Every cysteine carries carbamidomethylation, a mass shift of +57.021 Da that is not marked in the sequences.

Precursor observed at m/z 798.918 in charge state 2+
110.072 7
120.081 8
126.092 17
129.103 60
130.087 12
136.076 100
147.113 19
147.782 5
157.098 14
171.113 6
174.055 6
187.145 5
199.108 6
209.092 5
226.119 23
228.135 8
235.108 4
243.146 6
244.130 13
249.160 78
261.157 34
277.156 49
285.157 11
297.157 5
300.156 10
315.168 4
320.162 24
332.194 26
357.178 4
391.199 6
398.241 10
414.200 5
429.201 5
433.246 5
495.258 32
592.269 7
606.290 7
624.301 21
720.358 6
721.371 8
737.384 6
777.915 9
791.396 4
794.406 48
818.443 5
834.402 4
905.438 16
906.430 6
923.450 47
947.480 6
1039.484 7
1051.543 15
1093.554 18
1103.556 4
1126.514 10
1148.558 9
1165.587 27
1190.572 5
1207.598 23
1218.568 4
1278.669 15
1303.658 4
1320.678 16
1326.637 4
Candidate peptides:
1) (ac)-LYLNKEGLEYANK - 0.99
PTMs: acetylation on the N-terminus; Elemental formula: C73H113N17O23; Calculated mass: 1595.8195 Da; Order not shown by the fragments: none
Annotated peaks: y1 at 147.113 | y2 at 261.157 | y3 at 332.194 | y4 at 495.258 | y5 at 624.301 | y6 at 737.384 | y7 at 794.406 | y8 at 923.450 | y9 at 1051.543 | y10 at 1165.587 | y11 at 1278.669 | y12²⁺ at 721.371 | y1-H2O at 129.103 | y1-NH3 at 130.087 | y2-H2O at 243.146 | y2-NH3 at 244.130 | y3-NH3 at 315.168 | y5-H2O at 606.290 | y6-NH3 at 720.358 | y8-H2O at 905.438 | y8-NH3 at 906.430 | y10-NH3 at 1148.558 | int(GL) at 171.113 | int(LN) at 228.135 | int(YA) at 235.108 | int(YL-CO) at 249.160 | int(YL) at 277.156 | int(EGL) at 300.156 | int(YLN) at 391.199 | int(EGLE) at 429.201 | Imm-Y at 136.076

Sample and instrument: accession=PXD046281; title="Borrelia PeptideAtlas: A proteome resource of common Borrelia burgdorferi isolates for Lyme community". Origin (species): Borreliella burgdorferi. Sample details: run type: fraction series; strain: B31-5A4; extract: total proteome, high pH reversed-phase fractionation; fraction: fraction 14.